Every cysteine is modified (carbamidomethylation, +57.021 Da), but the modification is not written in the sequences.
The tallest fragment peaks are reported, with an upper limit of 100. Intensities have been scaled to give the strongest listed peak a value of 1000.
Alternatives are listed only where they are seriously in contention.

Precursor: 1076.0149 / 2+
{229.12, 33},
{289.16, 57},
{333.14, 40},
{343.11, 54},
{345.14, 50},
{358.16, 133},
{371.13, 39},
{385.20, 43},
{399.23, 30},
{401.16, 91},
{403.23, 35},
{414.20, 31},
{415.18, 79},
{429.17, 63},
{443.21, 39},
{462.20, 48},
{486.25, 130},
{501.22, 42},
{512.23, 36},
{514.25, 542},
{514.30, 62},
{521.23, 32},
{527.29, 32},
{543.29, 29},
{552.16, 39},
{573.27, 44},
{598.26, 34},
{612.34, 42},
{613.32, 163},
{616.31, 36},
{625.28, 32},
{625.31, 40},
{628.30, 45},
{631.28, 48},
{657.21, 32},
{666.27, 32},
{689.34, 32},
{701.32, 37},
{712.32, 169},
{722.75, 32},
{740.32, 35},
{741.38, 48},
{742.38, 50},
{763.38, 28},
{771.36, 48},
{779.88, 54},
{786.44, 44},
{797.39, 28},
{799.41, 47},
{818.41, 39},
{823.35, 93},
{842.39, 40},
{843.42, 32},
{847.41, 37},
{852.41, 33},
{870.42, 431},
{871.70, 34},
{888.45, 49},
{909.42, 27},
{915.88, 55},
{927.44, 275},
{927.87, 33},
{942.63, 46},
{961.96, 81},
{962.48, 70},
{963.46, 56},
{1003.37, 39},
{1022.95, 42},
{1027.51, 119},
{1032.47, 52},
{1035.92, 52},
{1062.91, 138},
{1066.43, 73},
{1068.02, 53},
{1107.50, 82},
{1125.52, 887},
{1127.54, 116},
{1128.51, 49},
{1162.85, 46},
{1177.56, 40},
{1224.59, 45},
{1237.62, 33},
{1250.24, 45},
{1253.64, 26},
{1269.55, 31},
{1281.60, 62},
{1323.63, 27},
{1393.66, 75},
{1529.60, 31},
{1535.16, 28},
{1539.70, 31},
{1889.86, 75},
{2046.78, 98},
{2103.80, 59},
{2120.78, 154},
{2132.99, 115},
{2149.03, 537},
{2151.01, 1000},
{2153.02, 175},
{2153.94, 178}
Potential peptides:
  DIEGVVQEGVPTSQSYSEAR	0.99
Modified residues: none
Elemental formula: C90H143N25O36
Precursor mass error: +1.2 ppm
Intensity explained: 46%
Bonds covered: 10 of 19
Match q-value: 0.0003
From protein: Nesprin-2 (Syne2, Q6ZWQ0)
Protein positions: 403-422
Precursor neutral mass: 2150.015 Da
What each peak is: precursor at 2151.01, y_10 at 1125.52, b_5 at 514.25, b_8 at 870.42, b_9 at 927.44, y_6 at 712.32, b_6 at 613.32, b_3 at 358.16, y_7-NH3 at 823.35, y_10-H2O at 1107.50, y_18++ at 961.96, b_4 at 415.18, y_12 at 1281.60, b_7 at 741.38, b_8-H2O at 852.41, int VQEG at 414.20, b_9-H2O at 909.42

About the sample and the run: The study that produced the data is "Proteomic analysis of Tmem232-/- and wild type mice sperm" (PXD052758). The analysed material came from Mus musculus. Conditions of this sample: material: sperm from caudal epididymis; time: 8 weeks old; multiplexed genotypes: Tmem232 knockout and wild type. Proteins were subjected to digestion with trypsin. Acquired on timsTOF Pro. Note that fragments of known charge are reported as if singly charged.